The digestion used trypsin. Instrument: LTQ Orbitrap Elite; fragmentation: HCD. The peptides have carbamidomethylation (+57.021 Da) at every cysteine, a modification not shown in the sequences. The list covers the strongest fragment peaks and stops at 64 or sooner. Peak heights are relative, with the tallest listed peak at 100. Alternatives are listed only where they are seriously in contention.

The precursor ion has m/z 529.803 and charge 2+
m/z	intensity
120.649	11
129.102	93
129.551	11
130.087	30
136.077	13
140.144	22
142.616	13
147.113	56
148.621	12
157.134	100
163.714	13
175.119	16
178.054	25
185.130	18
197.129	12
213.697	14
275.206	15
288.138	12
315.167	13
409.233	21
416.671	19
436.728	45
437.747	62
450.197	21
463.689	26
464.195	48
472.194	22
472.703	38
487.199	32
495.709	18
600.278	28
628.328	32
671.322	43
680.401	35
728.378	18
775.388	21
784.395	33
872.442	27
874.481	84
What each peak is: y1 +K (147.113), y2 +K (275.206), y5 +YEL (680.401), y6++ +H (409.233), y7 +G (874.481), y7++ (437.747), b2 +AI (185.130), b6 (671.322), b7 +L (784.395), y1-H2O (129.102), y1-NH3 (130.087), a2 (157.134), int GHYE (487.199), imm(Y) (136.077)
Proposed sequence: AIGHYELKK 99%
Molecular formula: C49H79N13O13
Calculated monoisotopic mass: 1057.5920 Da
Matched intensity: 54%
Neutral mass: 1057.591 Da
Residues whose order the peaks leave open: A1-I2, Y5-E6